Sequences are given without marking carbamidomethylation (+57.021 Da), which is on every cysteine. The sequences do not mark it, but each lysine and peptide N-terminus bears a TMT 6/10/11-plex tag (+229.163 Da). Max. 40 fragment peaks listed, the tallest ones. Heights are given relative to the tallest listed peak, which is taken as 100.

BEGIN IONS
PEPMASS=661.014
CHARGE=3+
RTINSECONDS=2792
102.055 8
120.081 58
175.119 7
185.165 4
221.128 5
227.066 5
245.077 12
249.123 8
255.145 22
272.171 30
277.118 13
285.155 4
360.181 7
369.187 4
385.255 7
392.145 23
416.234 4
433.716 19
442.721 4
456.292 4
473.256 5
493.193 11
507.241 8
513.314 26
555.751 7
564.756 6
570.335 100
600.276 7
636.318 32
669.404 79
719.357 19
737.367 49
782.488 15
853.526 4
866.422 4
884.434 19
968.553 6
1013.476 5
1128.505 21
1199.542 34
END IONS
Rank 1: GEGYTFEDAIVGGAIPR (near certain)
PTMs: only the fixed ones
Theoretical neutral mass: 1980.0155 Da
Backbone bonds with an ion: 15 of 16
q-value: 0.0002
Protein's organism: Oceanidesulfovibrio marinus
Observed mass: 1980.020 Da
Fragment annotation: {"E immonium": 102.055, "F immonium": 120.081, "y1": 175.119, "internal-TF-CO": 221.128, "internal-ED-H2O": 227.066, "internal-ED": 245.077, "internal-TF": 249.123, "y2-NH3": 255.145, "y2": 272.171, "internal-FE": 277.118, "internal-VGGA": 285.155, "y3": 385.255, "internal-FED": 392.145, "b2": 416.234, "y4": 456.292, "b3": 473.256, "internal-TFED": 493.193, "y5": 513.314, "y6": 570.335, "b4": 636.318, "y7": 669.404, "b5-H2O": 719.357, "b5": 737.367, "y8": 782.488, "y9": 853.526, "b6-H2O": 866.422, "b6": 884.434, "y10": 968.553, "b7": 1013.476, "b8": 1128.505, "b9": 1199.542}

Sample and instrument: The origin of the sample is Oceanidesulfovibrio marinus. Sample details: run type: fraction series; strain: CS1; material: cells. The protease here was trypsin. The fragmentation method was HCD, and the measurements were made on Q Exactive Plus.